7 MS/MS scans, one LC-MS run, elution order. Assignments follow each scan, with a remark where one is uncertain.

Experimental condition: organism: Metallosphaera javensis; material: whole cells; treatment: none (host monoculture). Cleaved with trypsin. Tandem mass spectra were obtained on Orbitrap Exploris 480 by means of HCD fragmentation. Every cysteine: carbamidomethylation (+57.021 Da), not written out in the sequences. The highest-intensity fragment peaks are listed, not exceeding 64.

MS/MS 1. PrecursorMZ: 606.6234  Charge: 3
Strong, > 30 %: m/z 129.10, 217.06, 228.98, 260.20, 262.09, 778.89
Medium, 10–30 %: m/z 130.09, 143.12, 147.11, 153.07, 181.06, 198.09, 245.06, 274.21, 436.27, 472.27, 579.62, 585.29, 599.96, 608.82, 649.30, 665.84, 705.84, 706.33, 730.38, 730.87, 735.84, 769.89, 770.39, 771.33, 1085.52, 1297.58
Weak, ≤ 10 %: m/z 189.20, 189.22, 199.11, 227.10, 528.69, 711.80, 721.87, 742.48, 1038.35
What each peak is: {"y1-H2O": 129.10, "y1-NH3": 130.09, "y1": 147.11, "b2-CH4SO": 198.09, "int. PE-CO": 199.11, "int. PE": 227.10, "b2-NH3": 245.06, "y2": 260.20, "b2": 262.09, "y7^2": 436.27, "y4": 472.27, "prec-CH4SO^3": 585.29, "y10^2": 608.82, "y11^2": 665.84, "y12^2": 730.38, "y6": 742.48, "y13-H2O^2": 769.89, "y13-NH3^2": 770.39, "b13-NH3^2": 771.33, "y13^2": 778.89}
Leading candidate: M[Oxidation]NPENSEEEK[Methyl]KPDIK (0.45); M[Oxidation]NPENSEEEKK[Methyl]PDIK (0.45)
Same sequence; the site is what is uncertain.

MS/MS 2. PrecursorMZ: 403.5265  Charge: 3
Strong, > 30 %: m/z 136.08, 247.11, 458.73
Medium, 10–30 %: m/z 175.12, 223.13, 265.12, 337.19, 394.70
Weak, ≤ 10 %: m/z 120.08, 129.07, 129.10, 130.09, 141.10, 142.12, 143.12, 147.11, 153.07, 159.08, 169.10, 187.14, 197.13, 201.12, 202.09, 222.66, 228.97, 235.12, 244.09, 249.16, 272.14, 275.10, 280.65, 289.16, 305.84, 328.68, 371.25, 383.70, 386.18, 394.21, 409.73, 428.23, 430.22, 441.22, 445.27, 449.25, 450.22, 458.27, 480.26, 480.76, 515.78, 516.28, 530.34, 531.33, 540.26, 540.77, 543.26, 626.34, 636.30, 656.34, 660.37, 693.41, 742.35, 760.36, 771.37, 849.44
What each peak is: -
Leading candidate: no peptide assigned

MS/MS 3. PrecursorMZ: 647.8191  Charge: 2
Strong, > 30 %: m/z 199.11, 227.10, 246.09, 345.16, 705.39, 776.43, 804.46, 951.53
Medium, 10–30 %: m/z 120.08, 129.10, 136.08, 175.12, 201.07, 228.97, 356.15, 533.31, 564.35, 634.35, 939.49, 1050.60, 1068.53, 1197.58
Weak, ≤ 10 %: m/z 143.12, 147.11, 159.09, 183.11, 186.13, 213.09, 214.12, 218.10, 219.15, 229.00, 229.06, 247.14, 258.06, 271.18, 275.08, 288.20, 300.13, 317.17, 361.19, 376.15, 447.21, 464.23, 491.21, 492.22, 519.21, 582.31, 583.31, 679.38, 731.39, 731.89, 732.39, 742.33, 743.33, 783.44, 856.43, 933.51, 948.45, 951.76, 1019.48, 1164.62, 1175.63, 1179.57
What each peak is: {"imm Y": 136.08, "y1": 175.12, "a2": 199.11, "b2": 227.10, "y2-NH3": 271.18, "y2": 288.20, "b3": 356.15, "a4": 491.21, "b4": 519.21, "y4": 564.35, "y5": 679.38, "y6": 776.43, "y7": 939.49, "y8": 1068.53, "y9-H2O": 1179.57, "y9": 1197.58}
Leading candidate: PEEYPDYLIR (0.99)

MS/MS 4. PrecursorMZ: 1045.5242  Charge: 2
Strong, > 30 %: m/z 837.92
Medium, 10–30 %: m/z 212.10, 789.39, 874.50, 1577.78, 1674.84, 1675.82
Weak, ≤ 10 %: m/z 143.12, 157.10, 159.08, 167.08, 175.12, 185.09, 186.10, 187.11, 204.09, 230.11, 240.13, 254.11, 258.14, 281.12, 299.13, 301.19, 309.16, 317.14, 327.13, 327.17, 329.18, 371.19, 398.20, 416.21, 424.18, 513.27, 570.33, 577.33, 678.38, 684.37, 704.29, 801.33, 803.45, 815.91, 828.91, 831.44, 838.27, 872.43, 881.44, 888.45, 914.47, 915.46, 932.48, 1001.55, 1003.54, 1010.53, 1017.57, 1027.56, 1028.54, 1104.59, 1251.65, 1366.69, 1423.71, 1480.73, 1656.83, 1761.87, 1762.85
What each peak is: {"int. SP-CO": 157.10, "b2": 159.08, "int. SP-H2O": 167.08, "y1": 175.12, "int. SP": 185.09, "int. VS": 187.11, "b3-H2O": 212.10, "b3": 230.11, "int. SAV-H2O": 240.13, "int. SAV": 258.14, "a4": 301.19, "int. PPGG": 309.16, "int. PGGD": 327.13, "b4": 329.18, "b5-H2O": 398.20, "b5": 416.21, "int. PPGGD": 424.18, "b6": 513.27, "y5": 577.33, "y6": 678.38, "y15^2": 789.39, "y16-H2O^2": 828.91, "y16^2": 837.92, "y17-H2O^2": 872.43, "y8": 874.50, "y17^2": 881.44, "y9": 1003.54, "y10": 1104.59, "y11": 1251.65, "y12": 1366.69, "y13": 1423.71, "y14": 1480.73, "y15": 1577.78, "y16-H2O": 1656.83, "y16": 1674.84, "y17": 1761.87}
Leading candidate: ASAVSPPGGDFTEPVTSTTLR (0.99)

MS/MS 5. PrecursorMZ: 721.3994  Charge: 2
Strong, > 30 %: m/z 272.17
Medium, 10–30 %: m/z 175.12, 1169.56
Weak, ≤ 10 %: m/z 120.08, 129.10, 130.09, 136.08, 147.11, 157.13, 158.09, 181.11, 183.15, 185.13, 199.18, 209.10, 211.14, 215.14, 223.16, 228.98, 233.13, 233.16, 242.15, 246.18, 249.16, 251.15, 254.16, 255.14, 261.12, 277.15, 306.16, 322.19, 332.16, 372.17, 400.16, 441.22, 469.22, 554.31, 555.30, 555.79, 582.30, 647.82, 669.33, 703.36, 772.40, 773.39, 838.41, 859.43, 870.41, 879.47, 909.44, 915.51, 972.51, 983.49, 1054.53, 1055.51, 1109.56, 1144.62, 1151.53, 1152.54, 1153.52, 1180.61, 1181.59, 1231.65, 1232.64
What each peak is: {"y1-H2O": 129.10, "y1-NH3": 130.09, "y1": 147.11, "a2": 183.15, "b2": 211.14, "y2": 246.18, "b8": 870.41, "y9": 915.51, "y11": 1144.62, "y12": 1231.65}
Leading candidate: PLSTQDDIAAALVK (0.70)

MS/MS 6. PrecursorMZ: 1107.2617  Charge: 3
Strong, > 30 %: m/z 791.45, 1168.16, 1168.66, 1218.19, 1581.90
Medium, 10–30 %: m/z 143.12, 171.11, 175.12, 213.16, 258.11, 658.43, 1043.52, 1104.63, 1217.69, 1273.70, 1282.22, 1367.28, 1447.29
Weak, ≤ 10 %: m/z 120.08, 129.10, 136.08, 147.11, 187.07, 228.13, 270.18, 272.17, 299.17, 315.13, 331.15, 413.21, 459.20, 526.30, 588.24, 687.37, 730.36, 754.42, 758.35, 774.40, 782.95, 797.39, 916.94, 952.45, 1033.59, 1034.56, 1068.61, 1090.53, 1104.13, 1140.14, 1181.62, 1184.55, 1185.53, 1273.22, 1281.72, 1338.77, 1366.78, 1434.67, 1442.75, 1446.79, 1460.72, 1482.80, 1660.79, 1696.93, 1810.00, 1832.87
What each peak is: {"a2": 143.12, "b2": 171.11, "y1": 175.12, "int. GE": 187.07, "int. VL": 213.16, "b3": 228.13, "int. GEA": 258.11, "int. GLQ": 299.17, "int. CGL": 331.15, "int. CGLQ": 459.20, "b6": 588.24, "y5": 658.43, "a8": 730.36, "b8": 758.35, "y14-NH3^2": 782.95, "y14^2": 791.45, "y20^2": 1068.61, "y21^2": 1104.13, "y21^2 M+1": 1104.63, "y23^2": 1168.16, "y23^2 M+1": 1168.66, "y24^2": 1217.69, "y24^2 M+1": 1218.19, "y25-NH3^2": 1273.22, "y25^2": 1281.72, "y25^2 M+1": 1282.22, "y27^2": 1366.78, "y27^2 M+1": 1367.28, "y28^2": 1446.79, "y28^2 M+1": 1447.29, "y14": 1581.90, "y15": 1696.93, "y16": 1810.00}
Leading candidate: GIGEACGLQVGAAAAAILDPGQGK[Methyl]DVLDEVIK[Methyl]R (0.15); GIGEACGLQVGAAAAAILDPGQGKD[Methyl]VLDEVIK[Methyl]R (0.10); GIGEACGLQVGAAAAAILDPGQGKDVLD[Methyl]EVIK[Methyl]R (0.10)
Same sequence; the site is what is uncertain.

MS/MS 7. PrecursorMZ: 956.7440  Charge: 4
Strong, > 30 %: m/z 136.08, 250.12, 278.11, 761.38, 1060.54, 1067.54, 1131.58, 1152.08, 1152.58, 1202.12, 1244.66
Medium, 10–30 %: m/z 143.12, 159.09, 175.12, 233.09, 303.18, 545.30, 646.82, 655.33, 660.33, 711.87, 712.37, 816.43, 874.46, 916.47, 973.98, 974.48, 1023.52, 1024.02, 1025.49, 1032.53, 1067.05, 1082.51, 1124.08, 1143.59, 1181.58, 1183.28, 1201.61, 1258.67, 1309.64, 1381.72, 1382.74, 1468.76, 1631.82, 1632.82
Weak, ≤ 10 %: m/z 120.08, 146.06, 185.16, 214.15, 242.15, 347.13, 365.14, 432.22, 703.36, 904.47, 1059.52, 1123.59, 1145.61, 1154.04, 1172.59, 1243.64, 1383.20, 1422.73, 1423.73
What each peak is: {"imm F": 120.08, "imm Y": 136.08, "imm W": 159.09, "y1": 175.12, "int. QL-CO": 214.15, "int. QL": 242.15, "a2": 250.12, "b2": 278.11, "y2": 303.18, "b3-H2O": 347.13, "b3": 365.14, "y3": 432.22, "y4": 545.30, "b11-NH3^2": 646.82, "b11^2": 655.33, "y5": 660.33, "b12-NH3^2": 703.36, "b12^2": 711.87, "b12^2 M+1": 712.37, "y6": 761.38, "y7": 874.46, "y15^2": 916.47, "y16^2": 973.98, "y16^2 M+1": 974.48, "y17^2": 1023.52, "y17^2 M+1": 1024.02, "b8": 1025.49, "y8": 1060.54, "b9": 1082.51, "y9": 1131.58, "y20^2": 1152.08, "y20^2 M+1": 1152.58, "b10": 1181.58, "y21^2": 1201.61, "y21^2 M+1": 1202.12, "y10": 1244.66, "b11": 1309.64, "y11": 1381.72, "b12": 1422.73, "b12 M+1": 1423.73, "y12": 1468.76, "y13": 1631.82, "y13 M+1": 1632.82}
Leading candidate: NYSEFEK[Methyl]LGVQLVGLSVDSIYSHIAWLTDIEQR (0.50); NYSE[Methyl]FEKLGVQLVGLSVDSIYSHIAWLTDIEQR (0.15); NYSEFE[Methyl]KLGVQLVGLSVDSIYSHIAWLTDIEQR (0.15)
Same sequence; the site is what is uncertain.